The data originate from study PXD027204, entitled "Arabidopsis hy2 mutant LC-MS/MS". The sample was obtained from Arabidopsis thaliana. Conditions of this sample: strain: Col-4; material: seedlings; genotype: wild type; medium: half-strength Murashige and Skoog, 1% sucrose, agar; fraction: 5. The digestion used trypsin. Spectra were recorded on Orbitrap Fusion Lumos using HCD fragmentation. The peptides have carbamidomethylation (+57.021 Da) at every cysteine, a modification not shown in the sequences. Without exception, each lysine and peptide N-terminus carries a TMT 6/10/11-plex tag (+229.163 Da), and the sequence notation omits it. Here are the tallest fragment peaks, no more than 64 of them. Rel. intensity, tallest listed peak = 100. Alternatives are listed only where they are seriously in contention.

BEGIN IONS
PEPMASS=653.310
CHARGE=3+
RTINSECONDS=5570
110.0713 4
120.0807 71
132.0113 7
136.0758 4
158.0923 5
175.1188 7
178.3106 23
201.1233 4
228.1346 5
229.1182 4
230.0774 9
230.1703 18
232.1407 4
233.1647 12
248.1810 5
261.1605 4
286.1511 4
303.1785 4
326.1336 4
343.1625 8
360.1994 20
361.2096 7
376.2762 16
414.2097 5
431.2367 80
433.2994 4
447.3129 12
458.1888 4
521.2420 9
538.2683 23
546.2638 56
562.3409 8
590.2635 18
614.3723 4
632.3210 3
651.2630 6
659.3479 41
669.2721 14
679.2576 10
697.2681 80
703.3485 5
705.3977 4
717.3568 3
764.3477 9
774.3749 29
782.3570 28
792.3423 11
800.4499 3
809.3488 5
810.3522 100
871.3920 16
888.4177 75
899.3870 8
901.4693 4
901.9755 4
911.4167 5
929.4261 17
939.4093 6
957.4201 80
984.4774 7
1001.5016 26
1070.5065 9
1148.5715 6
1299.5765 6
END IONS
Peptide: M[+15.9949]CCLFINDLDAGAGR
Reliability: 99%
Other contenders: n/a
Modifications: oxidation on M1
Molecular formula: C78[13C]4H133N22[15N]O26S3
Explained intensity: 81%
Bonds covered: 12 of 14
Measured neutral mass: 1956.908 Da
Order taken from the database: M1-C3
Assignments: F immonium 120.0807, y1-17 158.0923, y1 175.1188, internal DL-28 201.1233, internal IN 228.1346, internal DL 229.1182, internal ND 230.0774, whole tag 230.1703, y2 232.1407, internal LF-28 233.1647, internal LF 261.1605, y3-17 286.1511, y3 303.1785, internal IND 343.1625, y4 360.1994, y5-17 414.2097, y5 431.2367, internal NDLD 458.1888, y6 546.2638, y7 659.3479, a3 669.2721, b3-18 679.2576, b3 697.2681, y8 774.3749, y14-18^2+ 782.3570, b4-18 792.3423, b4 810.3522, y9-17 871.3920, y9 888.4177, a5 929.4261, b5-18 939.4093, b5 957.4201, y10-17 984.4774, y10 1001.5016, b6 1070.5065, y11 1148.5715, b8 1299.5765